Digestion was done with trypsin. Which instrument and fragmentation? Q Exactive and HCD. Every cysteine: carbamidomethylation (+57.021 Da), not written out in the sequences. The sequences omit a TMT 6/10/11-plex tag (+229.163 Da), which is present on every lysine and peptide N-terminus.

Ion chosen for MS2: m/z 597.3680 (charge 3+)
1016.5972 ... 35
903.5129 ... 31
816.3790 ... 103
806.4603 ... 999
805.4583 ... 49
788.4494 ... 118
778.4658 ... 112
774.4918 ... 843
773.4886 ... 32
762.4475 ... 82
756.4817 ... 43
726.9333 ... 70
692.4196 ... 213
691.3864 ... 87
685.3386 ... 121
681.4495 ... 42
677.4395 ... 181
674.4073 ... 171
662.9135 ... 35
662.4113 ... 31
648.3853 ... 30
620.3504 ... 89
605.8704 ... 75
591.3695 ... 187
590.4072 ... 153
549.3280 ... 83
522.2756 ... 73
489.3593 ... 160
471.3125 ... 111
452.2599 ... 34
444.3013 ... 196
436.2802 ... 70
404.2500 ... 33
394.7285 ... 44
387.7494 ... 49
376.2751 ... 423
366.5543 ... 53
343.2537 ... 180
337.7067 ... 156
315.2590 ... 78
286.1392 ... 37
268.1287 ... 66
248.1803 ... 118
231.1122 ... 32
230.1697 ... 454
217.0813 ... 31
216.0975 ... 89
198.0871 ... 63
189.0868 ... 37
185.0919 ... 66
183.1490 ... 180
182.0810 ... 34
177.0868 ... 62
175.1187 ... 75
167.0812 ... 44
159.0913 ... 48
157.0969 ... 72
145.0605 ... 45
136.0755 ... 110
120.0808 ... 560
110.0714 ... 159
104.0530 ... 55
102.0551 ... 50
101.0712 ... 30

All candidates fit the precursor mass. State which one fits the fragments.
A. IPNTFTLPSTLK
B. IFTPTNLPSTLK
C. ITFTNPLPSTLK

C, which is ITFTNPLPSTLK. Matches (b and y ions) = 9 for A, 10 for B and 13 for C.

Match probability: 99%
Annotated peaks: [(376.2751, "y1"), (489.3593, "y2"), (590.4072, "y3"), (677.4395, "y4"), (774.4918, "y5"), (387.7494, "y5++"), (343.2537, "b1"), (444.3013, "b2"), (591.3695, "b3"), (692.4196, "b4"), (806.4603, "b5"), (903.5129, "b6"), (1016.5972, "b7"), (756.4817, "y5-H2O"), (674.4073, "b4-H2O"), (788.4494, "b5-H2O"), (315.2590, "a1"), (778.4658, "a5"), (157.0969, "int(PS-CO)"), (167.0812, "int(PS-H2O)"), (185.0919, "int(PS)"), (189.0868, "int(ST)"), (198.0871, "int(TN-H2O)"), (216.0975, "int(TN)"), (268.1287, "int(PST-H2O)"), (286.1392, "int(PST)"), (120.0808, "imm F"), (230.1697, "tag ion")]